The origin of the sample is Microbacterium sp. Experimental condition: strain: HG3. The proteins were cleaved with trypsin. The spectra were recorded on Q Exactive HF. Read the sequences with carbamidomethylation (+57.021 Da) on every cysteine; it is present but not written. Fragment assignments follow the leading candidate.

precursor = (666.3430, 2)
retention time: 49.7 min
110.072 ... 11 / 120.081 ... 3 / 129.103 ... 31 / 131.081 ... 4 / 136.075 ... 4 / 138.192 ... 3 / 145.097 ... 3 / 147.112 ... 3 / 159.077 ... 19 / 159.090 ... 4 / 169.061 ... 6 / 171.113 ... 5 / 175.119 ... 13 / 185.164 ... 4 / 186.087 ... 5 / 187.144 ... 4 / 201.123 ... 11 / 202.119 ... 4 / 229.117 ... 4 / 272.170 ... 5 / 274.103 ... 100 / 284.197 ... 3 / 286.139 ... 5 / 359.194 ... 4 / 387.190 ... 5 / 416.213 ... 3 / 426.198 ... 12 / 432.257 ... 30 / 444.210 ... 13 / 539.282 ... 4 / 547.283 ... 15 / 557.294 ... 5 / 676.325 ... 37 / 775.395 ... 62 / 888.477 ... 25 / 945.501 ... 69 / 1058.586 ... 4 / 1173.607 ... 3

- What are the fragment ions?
  131.08 -> a2, 159.08 -> b2, 171.11 -> int(LG), 175.12 -> y1, 201.12 -> int(TV), 229.12 -> int(DL), 274.10 -> b3, 284.20 -> int(LGL), 286.14 -> int(GDL), 359.19 -> a4, 387.19 -> b4, 416.21 -> a5, 426.20 -> b5-H2O, 432.26 -> y4, 444.21 -> b5, 539.28 -> b6-H2O, 547.28 -> y5, 557.29 -> b6, 676.33 -> y6, 775.40 -> y7, 888.48 -> y8, 945.50 -> y9, 1058.59 -> y10, 1173.61 -> y11

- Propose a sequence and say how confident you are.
  TGDLGLVEDGTVR, high, 99%

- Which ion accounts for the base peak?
  The ion b3 accounts for m/z 274.103: the first 3 residues (TGD), charge 1+.

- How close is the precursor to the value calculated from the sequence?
  From the calculated m/z, 666.3437, an error of -1.1 ppm follows.

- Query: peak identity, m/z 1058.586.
  m/z 1058.586 = y10; the last 10 residues (LGLVEDGTVR), charge 1+.

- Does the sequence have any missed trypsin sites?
  It has none.